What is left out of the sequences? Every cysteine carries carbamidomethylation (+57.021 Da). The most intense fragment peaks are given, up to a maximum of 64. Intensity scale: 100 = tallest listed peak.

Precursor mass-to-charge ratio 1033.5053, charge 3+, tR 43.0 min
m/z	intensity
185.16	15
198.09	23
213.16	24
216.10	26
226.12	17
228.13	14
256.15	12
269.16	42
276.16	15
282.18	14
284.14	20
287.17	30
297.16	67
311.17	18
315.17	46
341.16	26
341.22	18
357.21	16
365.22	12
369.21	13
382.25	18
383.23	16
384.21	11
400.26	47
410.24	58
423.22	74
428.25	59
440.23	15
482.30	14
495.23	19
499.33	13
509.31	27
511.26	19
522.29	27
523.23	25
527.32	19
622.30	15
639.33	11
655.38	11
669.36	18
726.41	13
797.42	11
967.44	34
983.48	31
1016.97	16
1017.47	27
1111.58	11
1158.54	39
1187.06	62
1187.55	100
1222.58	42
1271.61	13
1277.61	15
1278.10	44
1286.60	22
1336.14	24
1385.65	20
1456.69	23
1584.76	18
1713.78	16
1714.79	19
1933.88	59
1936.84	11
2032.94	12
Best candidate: AGSVLVQAGPWVGYEQANCKGEQFVFEK
Confidence: 99%
PTMs: only the fixed ones | Chemical formula: C140H208N36O42S | Theoretical neutral mass: 3097.4968 Da | Mass error: -0.9 ppm | Share of listed intensity explained: 83% | Bonds covered: 21 of 27 | From protein: Beta-crystallin B2 (CRYBB2, P43320) | Species: Homo sapiens
Assignments: 185.16: internal-VL-CO, 198.09: b3-H2O, 213.16: internal-VL, 216.10: b3, 226.12: internal-AGP, 228.13: internal-VQ, 256.15: internal-PW-CO, 276.16: y2, 284.14: internal-PW, 287.17: a4, 297.16: b4-H2O, 315.17: b4, 341.16: internal-GPW, 341.22: internal-LVQ, 357.21: internal-GSVL, 400.26: a5, 410.24: b5-H2O, 423.22: y3, 428.25: b5, 440.23: internal-GPWV, 509.31: b6-H2O, 522.29: y4, 527.32: b6, 655.38: b7, 669.36: y5, 726.41: b8, 797.42: y6, 967.44: y16++, 983.48: y8, 1016.97: y17++, 1017.47: y17++ isotope, 1111.58: y9, 1158.54: y19++, 1187.06: y20++, 1187.55: y20++ isotope, 1222.58: y21++, 1271.61: y10, 1278.10: y22-NH3++, 1286.60: y22++, 1336.14: y23++, 1385.65: y11, 1456.69: y12, 1584.76: y13, 1713.78: y14, 1714.79: y14 isotope, 1933.88: y16, 2032.94: y17

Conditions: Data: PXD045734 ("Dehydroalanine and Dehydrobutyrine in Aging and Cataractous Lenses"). Taxon: Homo sapiens. Recorded for this sample: material: lens fiber cells; extract: urea-insoluble fraction. Peptides were generated by digestion with trypsin. Acquired on Q Exactive with HCD.